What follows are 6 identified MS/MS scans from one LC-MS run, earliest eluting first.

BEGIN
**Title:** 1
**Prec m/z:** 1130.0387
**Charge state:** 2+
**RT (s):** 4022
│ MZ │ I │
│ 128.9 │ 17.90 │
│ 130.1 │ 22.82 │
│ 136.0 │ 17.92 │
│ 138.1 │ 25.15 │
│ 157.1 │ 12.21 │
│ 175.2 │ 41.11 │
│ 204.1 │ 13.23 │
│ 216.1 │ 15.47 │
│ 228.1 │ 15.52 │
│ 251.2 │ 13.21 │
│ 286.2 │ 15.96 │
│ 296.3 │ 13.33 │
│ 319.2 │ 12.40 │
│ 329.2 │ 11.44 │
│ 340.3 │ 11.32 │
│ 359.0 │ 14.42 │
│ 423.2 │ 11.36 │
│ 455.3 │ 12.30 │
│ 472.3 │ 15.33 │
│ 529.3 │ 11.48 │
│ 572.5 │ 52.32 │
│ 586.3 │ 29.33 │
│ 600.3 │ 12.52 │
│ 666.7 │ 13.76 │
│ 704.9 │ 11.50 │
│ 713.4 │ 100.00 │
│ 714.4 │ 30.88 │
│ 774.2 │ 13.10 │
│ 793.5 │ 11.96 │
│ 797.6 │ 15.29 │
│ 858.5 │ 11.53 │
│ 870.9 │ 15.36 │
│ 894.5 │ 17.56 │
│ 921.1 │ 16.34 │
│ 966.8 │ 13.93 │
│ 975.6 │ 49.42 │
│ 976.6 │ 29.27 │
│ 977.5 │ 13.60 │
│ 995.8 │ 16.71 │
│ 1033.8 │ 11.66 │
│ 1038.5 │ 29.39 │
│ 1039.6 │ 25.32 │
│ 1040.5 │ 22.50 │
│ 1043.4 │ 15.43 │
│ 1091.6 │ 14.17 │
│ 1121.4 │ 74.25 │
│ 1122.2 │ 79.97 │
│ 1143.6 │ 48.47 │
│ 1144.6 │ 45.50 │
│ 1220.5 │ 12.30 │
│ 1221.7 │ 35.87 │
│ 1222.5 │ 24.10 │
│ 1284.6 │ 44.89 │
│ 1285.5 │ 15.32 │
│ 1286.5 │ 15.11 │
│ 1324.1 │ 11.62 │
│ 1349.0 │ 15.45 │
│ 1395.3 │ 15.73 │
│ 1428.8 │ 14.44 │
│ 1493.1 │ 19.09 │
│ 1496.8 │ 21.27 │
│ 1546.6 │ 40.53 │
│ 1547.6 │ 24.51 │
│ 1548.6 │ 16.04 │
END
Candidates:
- REHINLGCDMDFDIAGPSIR (90%)
Assignments: 175.2 y1+, 472.3 y4+, 529.3 y5+, 600.3 y6+, 713.4 y7+, 975.6 y9+, 1221.7 y11+, 1496.8 y14+, 286.2 b2+, 423.2 b3+, 1038.5 b9+, 1284.6 b11+, 1546.6 b13+, 894.5 b16++, 157.1 y1-H2O+, 455.3 y4-NH3+, 1121.4 parent-H2O++, 714.4 y7+ isotope, 976.6 y9+ isotope, 1285.5 b11+ isotope, 1547.6 b13+ isotope

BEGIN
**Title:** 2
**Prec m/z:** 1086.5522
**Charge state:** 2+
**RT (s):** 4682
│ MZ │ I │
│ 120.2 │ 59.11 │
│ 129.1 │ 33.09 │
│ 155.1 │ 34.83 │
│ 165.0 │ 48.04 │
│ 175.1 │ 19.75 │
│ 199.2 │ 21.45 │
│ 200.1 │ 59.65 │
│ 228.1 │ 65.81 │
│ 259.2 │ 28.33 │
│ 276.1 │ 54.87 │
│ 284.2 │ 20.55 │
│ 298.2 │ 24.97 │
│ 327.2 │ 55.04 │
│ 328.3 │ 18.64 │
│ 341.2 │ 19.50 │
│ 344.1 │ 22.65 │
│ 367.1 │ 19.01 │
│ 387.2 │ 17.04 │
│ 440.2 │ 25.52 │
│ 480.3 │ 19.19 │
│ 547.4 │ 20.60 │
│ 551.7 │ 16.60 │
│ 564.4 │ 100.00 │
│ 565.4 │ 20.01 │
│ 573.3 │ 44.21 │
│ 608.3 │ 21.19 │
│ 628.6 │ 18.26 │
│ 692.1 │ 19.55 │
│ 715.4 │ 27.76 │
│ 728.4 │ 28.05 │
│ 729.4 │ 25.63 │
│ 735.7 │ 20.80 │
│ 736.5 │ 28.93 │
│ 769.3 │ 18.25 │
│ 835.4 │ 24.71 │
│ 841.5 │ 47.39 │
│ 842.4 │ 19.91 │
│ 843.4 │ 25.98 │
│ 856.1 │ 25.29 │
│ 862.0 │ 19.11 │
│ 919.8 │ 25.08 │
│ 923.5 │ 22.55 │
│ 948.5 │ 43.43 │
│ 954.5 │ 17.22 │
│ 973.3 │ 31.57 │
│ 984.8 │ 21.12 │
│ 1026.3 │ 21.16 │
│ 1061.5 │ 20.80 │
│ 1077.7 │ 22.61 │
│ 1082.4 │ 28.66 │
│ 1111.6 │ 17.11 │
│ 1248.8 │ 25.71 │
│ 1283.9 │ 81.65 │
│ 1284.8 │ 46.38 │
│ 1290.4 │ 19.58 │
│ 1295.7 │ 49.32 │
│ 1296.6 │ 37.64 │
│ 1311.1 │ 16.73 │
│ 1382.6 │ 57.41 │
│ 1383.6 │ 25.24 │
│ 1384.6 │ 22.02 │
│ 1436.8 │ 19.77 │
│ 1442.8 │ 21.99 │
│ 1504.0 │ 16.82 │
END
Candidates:
- NLVQCGDFPHLLVYGPSGAGK (90%)
Assignments: 573.3 y7+, 736.5 y8+, 835.4 y9+, 948.5 y10+, 1061.5 y11+, 1295.7 y13+, 1442.8 y14+, 923.5 y18++, 973.3 y19++, 228.1 b2+, 327.2 b3+, 1111.6 b10+, 1436.8 b13+, 129.1 y1-H2O+, 200.1 a2+, 1077.7 parent-H2O++, 120.2 imm F, 1296.6 y13+ isotope

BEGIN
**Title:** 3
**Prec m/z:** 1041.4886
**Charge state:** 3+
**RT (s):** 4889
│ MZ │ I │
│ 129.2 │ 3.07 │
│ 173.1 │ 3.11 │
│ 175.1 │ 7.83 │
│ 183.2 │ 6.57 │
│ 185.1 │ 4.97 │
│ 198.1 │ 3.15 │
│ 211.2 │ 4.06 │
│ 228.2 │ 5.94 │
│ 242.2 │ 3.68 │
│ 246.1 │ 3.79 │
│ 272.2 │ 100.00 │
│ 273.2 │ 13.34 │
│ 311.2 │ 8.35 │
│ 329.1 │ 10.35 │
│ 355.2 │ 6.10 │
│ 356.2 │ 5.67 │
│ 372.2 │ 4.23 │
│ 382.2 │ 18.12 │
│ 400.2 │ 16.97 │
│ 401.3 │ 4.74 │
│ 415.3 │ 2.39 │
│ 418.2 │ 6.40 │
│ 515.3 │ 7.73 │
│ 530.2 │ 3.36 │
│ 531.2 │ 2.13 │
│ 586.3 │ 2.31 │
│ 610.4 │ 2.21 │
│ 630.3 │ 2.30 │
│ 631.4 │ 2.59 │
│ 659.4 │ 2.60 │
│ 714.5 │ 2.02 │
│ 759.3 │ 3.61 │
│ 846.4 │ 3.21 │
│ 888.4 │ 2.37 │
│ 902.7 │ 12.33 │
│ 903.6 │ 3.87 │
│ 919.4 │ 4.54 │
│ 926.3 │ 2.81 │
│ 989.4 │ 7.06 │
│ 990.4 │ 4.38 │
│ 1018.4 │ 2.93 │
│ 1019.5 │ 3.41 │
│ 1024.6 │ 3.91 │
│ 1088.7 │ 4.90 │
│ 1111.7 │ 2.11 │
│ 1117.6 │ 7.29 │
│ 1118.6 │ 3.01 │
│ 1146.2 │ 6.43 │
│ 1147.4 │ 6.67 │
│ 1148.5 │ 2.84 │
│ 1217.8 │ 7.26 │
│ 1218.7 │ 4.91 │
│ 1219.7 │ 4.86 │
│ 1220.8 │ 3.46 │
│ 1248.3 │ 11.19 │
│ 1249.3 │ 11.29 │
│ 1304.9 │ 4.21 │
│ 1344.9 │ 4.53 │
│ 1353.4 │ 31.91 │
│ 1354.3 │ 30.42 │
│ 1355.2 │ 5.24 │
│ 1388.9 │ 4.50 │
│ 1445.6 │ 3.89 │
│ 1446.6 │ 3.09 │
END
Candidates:
- SGTTAPLGFDEMEVEIQTVKTEEDQDPR (99%)
Mass error: +1.3 ppm
Assignments: 175.1 y1+, 272.2 y2+, 630.3 y5+, 759.3 y6+, 888.4 y7+, 989.4 y8+, 1117.6 y9+, 659.4 y11++, 1445.6 y12+, 1088.7 y18++, 1146.2 y19++, 1248.3 y21++, 1353.4 y23++, 902.7 y23+++, 246.1 b3+, 418.2 b5+, 228.2 b3-H2O+, 329.1 b4-H2O+, 400.2 b5-H2O+, 610.4 b7-H2O+, 401.3 b5-H2O+ isotope, 990.4 y8+ isotope, 1118.6 y9+ isotope, 1446.6 y12+ isotope

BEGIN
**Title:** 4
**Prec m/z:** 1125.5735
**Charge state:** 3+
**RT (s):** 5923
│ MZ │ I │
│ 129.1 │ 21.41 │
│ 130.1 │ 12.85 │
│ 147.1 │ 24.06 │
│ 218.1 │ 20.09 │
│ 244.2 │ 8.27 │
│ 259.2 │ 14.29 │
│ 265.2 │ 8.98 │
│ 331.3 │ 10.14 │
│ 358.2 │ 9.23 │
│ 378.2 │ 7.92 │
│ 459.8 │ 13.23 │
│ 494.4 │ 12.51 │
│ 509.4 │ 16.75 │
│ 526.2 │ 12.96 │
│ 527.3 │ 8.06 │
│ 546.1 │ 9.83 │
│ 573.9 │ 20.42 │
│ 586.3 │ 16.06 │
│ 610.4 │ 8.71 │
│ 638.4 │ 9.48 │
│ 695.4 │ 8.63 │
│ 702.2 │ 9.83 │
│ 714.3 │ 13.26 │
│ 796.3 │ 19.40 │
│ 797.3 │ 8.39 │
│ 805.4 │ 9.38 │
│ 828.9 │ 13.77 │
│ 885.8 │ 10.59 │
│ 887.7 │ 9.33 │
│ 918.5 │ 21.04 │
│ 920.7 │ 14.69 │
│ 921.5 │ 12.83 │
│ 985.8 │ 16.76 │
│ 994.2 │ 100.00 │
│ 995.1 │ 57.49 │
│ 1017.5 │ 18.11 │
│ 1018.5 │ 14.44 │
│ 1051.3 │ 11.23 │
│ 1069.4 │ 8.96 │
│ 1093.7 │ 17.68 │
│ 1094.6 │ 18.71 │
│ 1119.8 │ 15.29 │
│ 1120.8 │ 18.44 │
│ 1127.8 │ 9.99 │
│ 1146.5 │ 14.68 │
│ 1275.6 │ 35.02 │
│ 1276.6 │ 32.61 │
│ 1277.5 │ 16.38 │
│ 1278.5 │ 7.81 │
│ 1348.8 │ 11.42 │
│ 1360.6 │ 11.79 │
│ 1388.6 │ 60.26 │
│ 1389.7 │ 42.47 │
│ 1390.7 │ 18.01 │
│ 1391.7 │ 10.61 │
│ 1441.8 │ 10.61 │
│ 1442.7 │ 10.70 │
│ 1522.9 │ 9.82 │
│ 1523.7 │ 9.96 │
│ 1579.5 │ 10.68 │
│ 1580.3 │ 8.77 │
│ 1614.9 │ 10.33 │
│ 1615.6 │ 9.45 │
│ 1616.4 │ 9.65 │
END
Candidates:
- RWMEVCLVEELPPTTELEEGLRNGVYLAK (90%)
Assignments: 147.1 y1+, 218.1 y2+, 331.3 y3+, 494.4 y4+, 920.7 y8+, 546.1 y10++, 610.4 y11++, 1348.8 y12+, 796.3 y14++, 994.2 y18++, 702.2 b5+, 805.4 b6+, 918.5 b7+, 459.8 b7++, 1017.5 b8+, 509.4 b8++, 1146.5 b9+, 573.9 b9++, 1275.6 b10+, 638.4 b10++, 1388.6 b11+, 1522.9 b26++, 1579.5 b27++, 1614.9 b28++, 586.3 b4-NH3+, 129.1 a1+ or y1-H2O+, 1119.8 parent-H2O+++, 1018.5 b8+ isotope, 1276.6 b10+ isotope, 1389.7 b11+ isotope

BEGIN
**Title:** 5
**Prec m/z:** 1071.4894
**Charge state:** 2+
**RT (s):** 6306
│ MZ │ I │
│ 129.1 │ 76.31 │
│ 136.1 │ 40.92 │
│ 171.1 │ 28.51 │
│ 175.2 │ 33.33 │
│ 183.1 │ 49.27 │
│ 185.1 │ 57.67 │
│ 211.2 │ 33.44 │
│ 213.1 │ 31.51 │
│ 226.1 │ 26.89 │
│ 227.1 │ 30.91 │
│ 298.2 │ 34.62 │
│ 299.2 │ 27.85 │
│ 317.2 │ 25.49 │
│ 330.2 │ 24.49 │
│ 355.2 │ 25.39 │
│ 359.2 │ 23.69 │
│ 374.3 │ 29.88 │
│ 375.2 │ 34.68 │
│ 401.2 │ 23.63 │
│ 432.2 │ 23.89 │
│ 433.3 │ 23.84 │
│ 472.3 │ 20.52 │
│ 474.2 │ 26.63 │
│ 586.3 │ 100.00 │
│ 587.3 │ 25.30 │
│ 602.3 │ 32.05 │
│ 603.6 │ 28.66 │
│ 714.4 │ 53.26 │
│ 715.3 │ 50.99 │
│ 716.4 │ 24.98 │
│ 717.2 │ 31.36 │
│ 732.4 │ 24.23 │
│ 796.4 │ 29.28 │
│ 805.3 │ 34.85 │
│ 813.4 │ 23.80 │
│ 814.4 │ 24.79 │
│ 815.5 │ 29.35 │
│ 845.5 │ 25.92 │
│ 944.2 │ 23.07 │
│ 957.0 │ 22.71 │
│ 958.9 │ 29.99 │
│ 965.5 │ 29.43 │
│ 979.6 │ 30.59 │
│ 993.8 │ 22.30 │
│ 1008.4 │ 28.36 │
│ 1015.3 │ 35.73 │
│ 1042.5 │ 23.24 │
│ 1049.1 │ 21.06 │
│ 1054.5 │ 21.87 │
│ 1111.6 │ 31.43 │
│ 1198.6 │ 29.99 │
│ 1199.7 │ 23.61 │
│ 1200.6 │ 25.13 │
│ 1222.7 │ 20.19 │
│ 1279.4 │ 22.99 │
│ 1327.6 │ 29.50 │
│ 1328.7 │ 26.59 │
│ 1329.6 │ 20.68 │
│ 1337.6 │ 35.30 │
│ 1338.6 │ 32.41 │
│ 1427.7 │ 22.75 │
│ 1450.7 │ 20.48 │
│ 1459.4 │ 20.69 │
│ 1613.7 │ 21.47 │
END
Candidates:
- TMPSACTLVM[+15.9949]CSSVESGLPGR (90%)
Assignments: 175.2 y1+, 586.3 y6+, 814.4 y8+, 1337.6 y13+, 1450.7 y14+, 330.2 b3+, 805.3 b8+, 1427.7 b14+, 796.4 y8-H2O+, 587.3 y6+ isotope, 1338.6 y13+ isotope

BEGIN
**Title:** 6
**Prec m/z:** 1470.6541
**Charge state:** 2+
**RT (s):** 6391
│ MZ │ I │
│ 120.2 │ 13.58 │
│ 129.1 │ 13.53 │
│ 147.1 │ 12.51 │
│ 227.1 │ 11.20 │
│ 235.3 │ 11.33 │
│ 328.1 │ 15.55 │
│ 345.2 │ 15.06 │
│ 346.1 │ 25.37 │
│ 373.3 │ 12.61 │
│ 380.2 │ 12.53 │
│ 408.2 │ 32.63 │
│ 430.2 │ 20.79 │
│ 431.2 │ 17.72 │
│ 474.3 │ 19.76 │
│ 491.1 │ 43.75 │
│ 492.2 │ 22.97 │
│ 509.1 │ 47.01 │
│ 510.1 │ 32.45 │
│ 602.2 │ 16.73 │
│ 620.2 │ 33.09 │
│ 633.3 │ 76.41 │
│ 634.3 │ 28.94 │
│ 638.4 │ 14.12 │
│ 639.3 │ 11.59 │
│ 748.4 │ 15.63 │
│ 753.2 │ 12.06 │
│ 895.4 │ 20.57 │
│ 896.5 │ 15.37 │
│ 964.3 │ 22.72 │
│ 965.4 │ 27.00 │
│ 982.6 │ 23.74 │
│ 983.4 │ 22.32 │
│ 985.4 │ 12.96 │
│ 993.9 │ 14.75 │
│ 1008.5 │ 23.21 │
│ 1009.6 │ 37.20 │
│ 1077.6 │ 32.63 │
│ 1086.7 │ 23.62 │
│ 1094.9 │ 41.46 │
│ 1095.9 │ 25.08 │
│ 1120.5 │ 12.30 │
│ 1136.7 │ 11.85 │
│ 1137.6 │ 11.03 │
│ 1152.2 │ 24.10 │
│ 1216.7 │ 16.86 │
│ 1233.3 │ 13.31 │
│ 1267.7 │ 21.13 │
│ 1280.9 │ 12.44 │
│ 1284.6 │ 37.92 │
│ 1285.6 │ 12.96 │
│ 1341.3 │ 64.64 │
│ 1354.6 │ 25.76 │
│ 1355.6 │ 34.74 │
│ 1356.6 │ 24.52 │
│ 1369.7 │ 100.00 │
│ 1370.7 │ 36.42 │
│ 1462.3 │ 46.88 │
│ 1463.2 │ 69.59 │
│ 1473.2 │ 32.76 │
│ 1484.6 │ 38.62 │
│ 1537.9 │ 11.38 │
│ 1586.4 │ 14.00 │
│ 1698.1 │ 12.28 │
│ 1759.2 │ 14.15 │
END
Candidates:
- [+42.0106]-CDFTEDQTAEFKEAFQLFDRTGDGK (90%)
Assignments: 147.1 y1+, 633.3 y6+, 748.4 y7+, 895.4 y8+, 1008.5 y9+, 1136.7 y10+, 1354.6 y12+, 1094.9 y19++, 1152.2 y20++, 1216.7 y21++, 408.2 b3+, 509.1 b4+, 638.4 b5+, 753.2 b6+, 1586.4 b13+, 129.1 y1-H2O+, 491.1 b4-H2O+, 620.2 b5-H2O+, 964.3 b8-H2O+, 965.4 b8-NH3+, 380.2 a3+, 120.2 imm F, 634.3 y6+ isotope

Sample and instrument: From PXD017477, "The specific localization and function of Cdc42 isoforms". Species sampled: Homo sapiens. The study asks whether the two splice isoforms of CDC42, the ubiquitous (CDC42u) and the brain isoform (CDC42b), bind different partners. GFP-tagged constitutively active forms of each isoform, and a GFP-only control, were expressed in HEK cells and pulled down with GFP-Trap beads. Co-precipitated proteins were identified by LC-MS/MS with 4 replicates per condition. Recorded for this sample: strain: HEK; material: cell lysate; extract: GFP-Trap immunoprecipitation, on-bead trypsin/LysC digest; time: 2 days after transfection. The digest was prepared with trypsin. Fragmentation was carried out by HCD, with Orbitrap Fusion as the instrument. Fragments were measured at unit resolution, so match them within 0.5 m/z.